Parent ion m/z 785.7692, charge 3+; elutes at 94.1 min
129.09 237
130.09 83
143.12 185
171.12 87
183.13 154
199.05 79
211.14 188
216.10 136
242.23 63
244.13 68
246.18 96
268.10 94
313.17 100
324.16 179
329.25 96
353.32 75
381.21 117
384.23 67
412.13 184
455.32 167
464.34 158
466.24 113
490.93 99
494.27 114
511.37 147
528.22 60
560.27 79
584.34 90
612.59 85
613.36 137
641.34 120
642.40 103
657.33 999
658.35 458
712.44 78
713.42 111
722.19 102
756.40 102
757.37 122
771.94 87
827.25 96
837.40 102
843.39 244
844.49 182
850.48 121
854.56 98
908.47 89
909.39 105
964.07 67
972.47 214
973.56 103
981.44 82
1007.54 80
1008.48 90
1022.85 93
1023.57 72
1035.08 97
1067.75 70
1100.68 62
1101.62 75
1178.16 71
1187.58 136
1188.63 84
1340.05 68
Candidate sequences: {"GIPLLFLQNTASQESVPTNVVK": "99%"}
Chemical formula: C106H175N27O33
Calculated mass: 2354.2846 Da
Error: +0.5 ppm
Matched intensity: 48%
Measured neutral mass: 2354.286 Da
What each peak is: y1-H2O at 129.09, a2 at 143.12, b2 at 171.12, y2 at 246.18, b3 at 268.10, y6++ at 329.25, b4 at 381.21, a5 at 466.24, b5 at 494.27, y5 at 560.27, a6 at 613.36, b6 at 641.34, y6 at 657.33, y6 isotope at 658.35, y7 at 756.40, b14++ at 757.37, y8 at 843.39, y9 at 972.47, y9 isotope at 973.56, y10 at 1100.68, y11 at 1187.58, y11 isotope at 1188.63

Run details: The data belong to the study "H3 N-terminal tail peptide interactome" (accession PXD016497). Sample organism: Xenopus laevis. Conditions of this sample: material: egg extract; extract: biotinylated H3.3 N-terminal tail peptide pull-down, streptavidin beads. The proteins had been digested by trypsin. Instrument and fragmentation method: Orbitrap Fusion, HCD. Expect fragment mass errors of up to 0.5 m/z.